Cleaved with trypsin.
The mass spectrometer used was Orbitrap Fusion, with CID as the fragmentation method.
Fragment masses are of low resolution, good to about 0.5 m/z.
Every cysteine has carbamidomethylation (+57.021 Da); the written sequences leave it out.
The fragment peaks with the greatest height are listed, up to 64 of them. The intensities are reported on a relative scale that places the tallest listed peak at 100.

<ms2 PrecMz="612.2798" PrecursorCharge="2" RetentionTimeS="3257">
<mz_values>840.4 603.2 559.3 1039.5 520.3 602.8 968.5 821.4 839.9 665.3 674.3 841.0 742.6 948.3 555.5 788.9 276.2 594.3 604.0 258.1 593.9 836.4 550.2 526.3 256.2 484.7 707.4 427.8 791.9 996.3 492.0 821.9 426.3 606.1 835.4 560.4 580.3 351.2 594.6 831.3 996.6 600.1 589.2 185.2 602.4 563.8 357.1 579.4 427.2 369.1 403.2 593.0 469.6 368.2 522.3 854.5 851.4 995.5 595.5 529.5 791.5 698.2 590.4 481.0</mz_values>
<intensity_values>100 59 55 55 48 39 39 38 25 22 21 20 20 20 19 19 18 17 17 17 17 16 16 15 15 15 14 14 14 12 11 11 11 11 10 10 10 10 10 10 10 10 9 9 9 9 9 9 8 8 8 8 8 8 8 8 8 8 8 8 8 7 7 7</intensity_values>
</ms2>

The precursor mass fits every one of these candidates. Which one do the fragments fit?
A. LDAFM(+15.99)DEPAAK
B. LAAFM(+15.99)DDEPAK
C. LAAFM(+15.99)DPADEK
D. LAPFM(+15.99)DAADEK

C, sequence LAAFM(+15.99)DPADEK. Ion types: b and y; matched: 4 for A, 13 for B, 15 for C and 6 for D.

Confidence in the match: very high, 99%
Ions assigned: 185.2 b2 | 256.2 b3 | 258.1 y2-H2O | 276.2 y2 | 403.2 b4 | 484.7 y8 2+ | 520.3 y9 2+ | 522.3 a5 | 550.2 b5 | 559.3 y5 | 560.4 y5 13C | 603.2 precursor-H2O 2+ | 665.3 b6 | 674.3 y6 | 821.4 y7 | 948.3 b9 | 968.5 y8 | 1039.5 y9